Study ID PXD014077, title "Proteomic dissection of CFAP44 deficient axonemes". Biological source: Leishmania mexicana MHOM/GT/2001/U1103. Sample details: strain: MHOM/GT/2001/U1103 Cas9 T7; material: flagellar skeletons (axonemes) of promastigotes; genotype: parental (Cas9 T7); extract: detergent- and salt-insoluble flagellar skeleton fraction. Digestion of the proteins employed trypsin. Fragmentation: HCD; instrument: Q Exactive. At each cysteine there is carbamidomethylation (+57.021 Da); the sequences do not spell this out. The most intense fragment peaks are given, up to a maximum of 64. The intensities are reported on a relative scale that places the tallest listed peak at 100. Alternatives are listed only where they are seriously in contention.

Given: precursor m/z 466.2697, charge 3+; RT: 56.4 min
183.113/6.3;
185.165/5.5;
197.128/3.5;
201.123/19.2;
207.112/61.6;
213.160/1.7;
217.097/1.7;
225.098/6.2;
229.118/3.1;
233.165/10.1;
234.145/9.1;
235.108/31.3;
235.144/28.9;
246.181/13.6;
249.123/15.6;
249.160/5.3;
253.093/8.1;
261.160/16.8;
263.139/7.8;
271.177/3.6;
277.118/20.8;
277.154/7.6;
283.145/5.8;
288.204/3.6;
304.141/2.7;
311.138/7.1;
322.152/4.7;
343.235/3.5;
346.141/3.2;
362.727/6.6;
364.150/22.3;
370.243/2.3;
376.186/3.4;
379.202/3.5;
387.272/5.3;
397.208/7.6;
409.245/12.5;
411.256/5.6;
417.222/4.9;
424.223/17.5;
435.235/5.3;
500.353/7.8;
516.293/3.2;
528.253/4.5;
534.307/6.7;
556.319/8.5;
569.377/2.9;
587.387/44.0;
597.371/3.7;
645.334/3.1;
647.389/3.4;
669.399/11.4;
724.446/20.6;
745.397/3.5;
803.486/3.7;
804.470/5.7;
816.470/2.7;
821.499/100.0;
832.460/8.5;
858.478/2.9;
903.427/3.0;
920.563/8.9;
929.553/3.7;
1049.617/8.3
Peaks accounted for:
b2-H2O	183.113
b2	201.123
y2-NH3	271.177
y2	288.204
internal PHS-H2O	304.141
internal PHS	322.152
internal SFE-H2O	346.141
y6^2	362.727
internal SFE	364.150
y3-NH3	370.243
internal FEV	376.186
y3	387.272
y7^2	411.256
internal PHSI	435.235
y4	500.353
internal PHSIV	534.307
y5-H2O	569.377
y5	587.387
internal PHSIVI	647.389
y6	724.446
y7-H2O	803.486
y7-NH3	804.470
y7	821.499
y8	920.563
y9	1049.617
Putative peptide: ISFEVPHSIVIR
Confidence: 0.99
Modified residues: none | Intensity explained: 45% | Precursor neutral mass: 1395.787 Da | Order not fixed by the main ion series: I1-S2, I11-R12